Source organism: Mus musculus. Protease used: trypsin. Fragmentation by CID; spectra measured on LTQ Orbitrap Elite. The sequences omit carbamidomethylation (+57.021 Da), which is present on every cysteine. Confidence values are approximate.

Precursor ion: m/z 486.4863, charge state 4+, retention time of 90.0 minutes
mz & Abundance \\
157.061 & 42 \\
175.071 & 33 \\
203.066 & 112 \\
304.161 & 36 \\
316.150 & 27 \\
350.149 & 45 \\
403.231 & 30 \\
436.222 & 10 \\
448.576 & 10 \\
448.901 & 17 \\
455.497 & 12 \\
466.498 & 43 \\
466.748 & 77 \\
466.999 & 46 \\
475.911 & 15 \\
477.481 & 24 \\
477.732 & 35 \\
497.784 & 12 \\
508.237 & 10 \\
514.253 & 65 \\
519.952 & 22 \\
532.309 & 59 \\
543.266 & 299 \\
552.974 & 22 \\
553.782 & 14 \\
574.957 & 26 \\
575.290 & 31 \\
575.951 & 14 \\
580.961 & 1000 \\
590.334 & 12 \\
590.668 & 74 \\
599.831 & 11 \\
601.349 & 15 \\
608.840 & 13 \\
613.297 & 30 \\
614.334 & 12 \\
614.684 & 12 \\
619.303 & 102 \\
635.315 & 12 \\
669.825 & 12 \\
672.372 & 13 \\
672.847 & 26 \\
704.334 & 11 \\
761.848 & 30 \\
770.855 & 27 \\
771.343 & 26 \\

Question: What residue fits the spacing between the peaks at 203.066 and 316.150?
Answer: Difference 113.084, in line with leucine or isoleucine (L/I) (residue mass 113.084).

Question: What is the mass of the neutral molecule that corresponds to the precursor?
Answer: 1941.916 Da = 4 × (m/z − 1.00728).

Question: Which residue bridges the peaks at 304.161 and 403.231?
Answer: Peak-to-peak difference 99.070; matches valine (V), residue mass 99.068.

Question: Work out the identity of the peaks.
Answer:
y2 +ER 304.161
y3 +V 403.231
y9²⁺ 553.782
y10²⁺ +Y 635.315
y11³⁺ +R 475.911
y12³⁺ +D 514.253
y13³⁺ +S 543.266
y14³⁺ +L 580.961
y15³⁺ +D 619.303
b2 +SD 203.066
b3 +L 316.150
b13²⁺ 770.855
b13-H2O²⁺ 761.848
a2 175.071

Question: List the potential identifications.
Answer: SDLSDRYFRVDADVER (99%)

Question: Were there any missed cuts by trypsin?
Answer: The peptide has 2, after R6 and R9.

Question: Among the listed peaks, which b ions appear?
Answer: b2, b3 and b13.

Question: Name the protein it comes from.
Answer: Protein FAM110B (Fam110b, Q8C739), residues 257 to 272.